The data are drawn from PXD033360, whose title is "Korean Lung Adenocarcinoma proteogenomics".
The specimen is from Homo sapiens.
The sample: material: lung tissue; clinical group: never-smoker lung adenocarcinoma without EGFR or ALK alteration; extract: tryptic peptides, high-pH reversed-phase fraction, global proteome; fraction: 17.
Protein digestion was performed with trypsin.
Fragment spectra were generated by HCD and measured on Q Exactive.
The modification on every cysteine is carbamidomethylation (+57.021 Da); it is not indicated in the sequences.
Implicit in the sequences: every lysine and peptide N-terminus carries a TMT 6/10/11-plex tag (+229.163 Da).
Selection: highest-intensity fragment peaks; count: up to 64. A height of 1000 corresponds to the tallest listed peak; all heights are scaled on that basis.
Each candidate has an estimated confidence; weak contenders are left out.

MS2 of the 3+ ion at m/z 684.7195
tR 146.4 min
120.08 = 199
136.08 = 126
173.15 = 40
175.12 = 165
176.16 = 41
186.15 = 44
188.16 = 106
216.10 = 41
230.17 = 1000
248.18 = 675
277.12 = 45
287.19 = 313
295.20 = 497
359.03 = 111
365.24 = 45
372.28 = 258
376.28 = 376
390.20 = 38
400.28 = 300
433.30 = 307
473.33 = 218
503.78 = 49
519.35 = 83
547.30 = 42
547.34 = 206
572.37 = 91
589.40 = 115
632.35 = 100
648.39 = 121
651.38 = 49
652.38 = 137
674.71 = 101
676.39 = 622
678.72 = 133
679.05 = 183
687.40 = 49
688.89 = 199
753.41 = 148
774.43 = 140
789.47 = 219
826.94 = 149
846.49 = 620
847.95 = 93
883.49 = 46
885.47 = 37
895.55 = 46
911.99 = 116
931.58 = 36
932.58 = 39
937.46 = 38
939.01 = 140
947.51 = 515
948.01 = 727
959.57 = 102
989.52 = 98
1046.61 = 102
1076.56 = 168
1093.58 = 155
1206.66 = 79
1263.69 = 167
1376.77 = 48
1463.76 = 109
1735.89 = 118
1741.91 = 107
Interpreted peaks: 376.28 (y1 +K) | 433.30 (y2 +G) | 589.40 (y3 +R) | 295.20 (y3++) | 503.78 (y7++) | 1093.58 (y8 +S) | 547.30 (y8++) | 1206.66 (y9 +I) | 1263.69 (y10 +G) | 632.35 (y10++) | 1376.77 (y11 +L) | 688.89 (y11++) | 753.41 (y12++ +E) | 826.94 (y13++ +F) | 883.49 (y14++ +I) | 287.19 (b1 +G) | 400.28 (b2 +I) | 547.34 (b3 +F) | 676.39 (b4 +E) | 789.47 (b5 +L) | 846.49 (b6 +G) | 959.57 (b7 +I) | 1046.61 (b8 +S) | 1463.76 (b12) | 572.37 (y3-NH3) | 687.40 (y4-NH3) | 774.43 (y5-NH3) | 989.52 (y7-NH3) | 1076.56 (y8-NH3) | 372.28 (a2) | 519.35 (a3) | 648.39 (a4) | 931.58 (a7) | 678.72 (prec-H2O+++) | 679.05 (prec-NH3+++) | 216.10 (int SQ) | 277.12 (int FE) | 390.20 (int IFE) | 120.08 (immonium F) | 230.17 (intact tag) | 932.58 (a7 isotope)
Candidate: GIFELGISSQSDRGK
P(correct): 0.99
Modified residues: only the fixed ones
Theoretical neutral mass: 2051.1417 Da
Explained intensity: 67%
Backbone bonds with an ion: 11 of 14
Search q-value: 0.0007
Taxon: Homo sapiens
Neutral mass: 2051.137 Da
Peptide ends: one end was not made by the enzyme